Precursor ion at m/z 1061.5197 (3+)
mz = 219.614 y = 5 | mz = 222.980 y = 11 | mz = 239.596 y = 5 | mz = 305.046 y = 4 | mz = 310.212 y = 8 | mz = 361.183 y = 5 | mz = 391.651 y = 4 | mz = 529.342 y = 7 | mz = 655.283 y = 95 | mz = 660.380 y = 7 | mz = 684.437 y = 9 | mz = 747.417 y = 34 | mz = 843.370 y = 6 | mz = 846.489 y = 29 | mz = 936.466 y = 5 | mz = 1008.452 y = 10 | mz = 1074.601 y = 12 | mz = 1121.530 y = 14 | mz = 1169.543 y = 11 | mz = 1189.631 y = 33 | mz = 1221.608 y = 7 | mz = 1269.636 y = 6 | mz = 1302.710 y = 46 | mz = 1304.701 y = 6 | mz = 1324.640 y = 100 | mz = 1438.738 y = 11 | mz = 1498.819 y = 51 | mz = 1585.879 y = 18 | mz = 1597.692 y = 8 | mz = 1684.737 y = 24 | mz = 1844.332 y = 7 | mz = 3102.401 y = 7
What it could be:
1) YRGYDPQQLEESMSPVIDDLVSMQILR (probable)
Mods: none
Formula: C138H220N36O46S2
Theoretical neutral mass: 3181.5424 Da
Precursor mass error: -1.6 ppm
Matched intensity: 65%
Bonds covered: 12 of 26
Organism: Nitrososphaera viennensis
Interpreted peaks: 655.283: b5; 1498.819: y13; 1302.710: y11; 747.417: y6; 1189.631: y10; 846.489: y7; 1684.737: b14; 1585.879: y14; 1121.530: b9; 1074.601: y9; 1008.452: b8; 310.212: int. PVI; 1597.692: b13; 660.380: y5; 529.342: y4

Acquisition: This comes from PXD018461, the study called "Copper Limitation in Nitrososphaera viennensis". The sample material stems from Nitrososphaera viennensis EN76. Biomass filtered, bead-beating lysis, TRIzol protein extraction, methanol/acetone wash, in-solution Lys-C/trypsin digestion, desalting; 0.5 µg peptides on EASY-Spray C18, label-free DDA HCD on Q Exactive Plus. The protease here was trypsin. The data come from Q Exactive Plus. Processing: isotope clusters collapsed and converted to charge 1; other peaks left as measured.